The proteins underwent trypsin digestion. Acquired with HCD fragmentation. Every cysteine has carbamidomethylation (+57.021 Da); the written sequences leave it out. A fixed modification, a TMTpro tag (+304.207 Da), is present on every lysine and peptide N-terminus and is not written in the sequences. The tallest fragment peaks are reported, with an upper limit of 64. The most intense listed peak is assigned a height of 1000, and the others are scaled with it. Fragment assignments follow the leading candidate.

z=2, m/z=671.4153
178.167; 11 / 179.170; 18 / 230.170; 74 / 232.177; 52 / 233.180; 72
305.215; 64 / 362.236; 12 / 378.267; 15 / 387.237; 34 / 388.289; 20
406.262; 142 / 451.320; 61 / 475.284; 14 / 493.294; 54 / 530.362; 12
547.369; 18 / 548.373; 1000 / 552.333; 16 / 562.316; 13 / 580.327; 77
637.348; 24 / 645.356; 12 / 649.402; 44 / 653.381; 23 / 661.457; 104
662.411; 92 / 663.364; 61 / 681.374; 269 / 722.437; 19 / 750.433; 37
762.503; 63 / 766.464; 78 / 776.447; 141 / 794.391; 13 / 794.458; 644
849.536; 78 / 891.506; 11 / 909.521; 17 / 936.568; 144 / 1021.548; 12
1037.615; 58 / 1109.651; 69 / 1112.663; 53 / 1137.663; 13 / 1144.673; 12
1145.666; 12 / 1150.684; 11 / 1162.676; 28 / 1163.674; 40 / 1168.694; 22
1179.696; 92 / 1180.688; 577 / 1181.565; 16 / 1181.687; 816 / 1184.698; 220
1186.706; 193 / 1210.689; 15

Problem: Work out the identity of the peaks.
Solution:
451.320 → y1
548.373 → y2
661.457 → y3
762.503 → y4
849.536 → y5
936.568 → y6
406.262 → b1
493.294 → b2
580.327 → b3
681.374 → b4
794.458 → b5
891.506 → b6
530.362 → y2-H2O
475.284 → b2-H2O
562.316 → b3-H2O
663.364 → b4-H2O
776.447 → b5-H2O
378.267 → a1
552.333 → a3
653.381 → a4
766.464 → a5
662.411 → precursor-H2O++
305.215 → intact tag

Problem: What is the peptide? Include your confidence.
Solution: TSSTLPK
Match probability: 98%

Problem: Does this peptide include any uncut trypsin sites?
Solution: Zero missed sites.

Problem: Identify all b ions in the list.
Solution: b1, b2, b3, b4, b5 and b6.

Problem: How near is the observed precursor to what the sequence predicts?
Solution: The error is 0.0 ppm relative to the theoretical m/z of 671.4153.